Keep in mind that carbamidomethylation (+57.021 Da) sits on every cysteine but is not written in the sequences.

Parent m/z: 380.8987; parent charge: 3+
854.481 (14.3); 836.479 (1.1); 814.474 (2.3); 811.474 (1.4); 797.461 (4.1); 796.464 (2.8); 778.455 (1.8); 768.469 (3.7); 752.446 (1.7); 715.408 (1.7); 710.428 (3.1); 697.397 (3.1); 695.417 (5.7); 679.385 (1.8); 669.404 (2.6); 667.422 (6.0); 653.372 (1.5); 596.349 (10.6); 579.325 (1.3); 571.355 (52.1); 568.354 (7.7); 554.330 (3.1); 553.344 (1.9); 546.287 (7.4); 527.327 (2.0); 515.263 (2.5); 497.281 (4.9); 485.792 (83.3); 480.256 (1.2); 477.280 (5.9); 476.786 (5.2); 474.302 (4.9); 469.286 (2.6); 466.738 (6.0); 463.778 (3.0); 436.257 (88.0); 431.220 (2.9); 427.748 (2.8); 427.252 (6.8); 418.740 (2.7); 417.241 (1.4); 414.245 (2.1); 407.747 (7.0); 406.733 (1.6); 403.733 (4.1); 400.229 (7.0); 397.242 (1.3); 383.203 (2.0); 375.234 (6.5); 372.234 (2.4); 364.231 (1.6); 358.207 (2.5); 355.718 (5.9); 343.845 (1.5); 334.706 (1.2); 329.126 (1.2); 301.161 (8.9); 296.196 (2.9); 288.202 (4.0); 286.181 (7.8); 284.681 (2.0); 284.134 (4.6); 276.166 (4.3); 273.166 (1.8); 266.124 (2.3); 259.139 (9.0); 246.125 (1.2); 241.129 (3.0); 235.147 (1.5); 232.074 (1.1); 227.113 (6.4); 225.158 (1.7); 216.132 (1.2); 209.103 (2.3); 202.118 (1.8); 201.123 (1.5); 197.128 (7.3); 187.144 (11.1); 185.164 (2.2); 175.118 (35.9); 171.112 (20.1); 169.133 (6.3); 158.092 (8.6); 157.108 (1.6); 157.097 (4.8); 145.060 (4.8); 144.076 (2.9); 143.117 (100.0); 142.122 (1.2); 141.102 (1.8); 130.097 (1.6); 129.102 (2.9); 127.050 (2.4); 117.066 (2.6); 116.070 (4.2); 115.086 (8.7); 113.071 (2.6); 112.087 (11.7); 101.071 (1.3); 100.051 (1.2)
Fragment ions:
112.087 → R-NH3 immonium
117.066 → int(GS-CO)
127.050 → int(GS-H2O)
129.102 → int(VG-CO)
143.117 → a2
145.060 → int(GS)
157.097 → int(VG)
157.108 → y1-H2O
158.092 → y1-NH3
169.133 → int(PV-CO)
171.112 → b2
175.118 → y1
197.128 → int(PV)
201.123 → int(VT)
259.139 → y2-NH3
276.166 → y2
286.181 → y5++
296.196 → int(PVV)
301.161 → int(GSR)
355.718 → y6-NH3++
358.207 → y3-NH3
364.231 → y6++
375.234 → y3
397.242 → int(PVVT)
400.229 → int(VGSR)
407.747 → y7++
427.252 → y8-H2O++
427.748 → y8-NH3++
436.257 → y8++
474.302 → y4
476.786 → y9-H2O++
477.280 → y9-NH3++
485.792 → y9++
553.344 → y5-H2O
554.330 → y5-NH3
571.355 → y5
710.428 → y6-NH3
797.461 → y7-NH3
854.481 → y8-NH3
Best candidate: GLVGSRPVVTR 0.99
PTMs: none; Chemical formula: C49H89N17O14; Calculated monoisotopic mass: 1139.6775 Da; Precursor error: -2.8 ppm; Cleavages seen: 9 of 10; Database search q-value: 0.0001; Source protein: Mucin-5B (MUC5B, Q9HC84); Location: 121-131; Protein's organism: Homo sapiens; Order not shown by the fragments: G1-L2

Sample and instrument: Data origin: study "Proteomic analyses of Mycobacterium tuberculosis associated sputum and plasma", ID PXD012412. The study's record names Mycobacterium tuberculosis and Homo sapiens. Sample details: extract: FASP tryptic digest. The sample was digested using trypsin. Instrument: Q Exactive, HCD.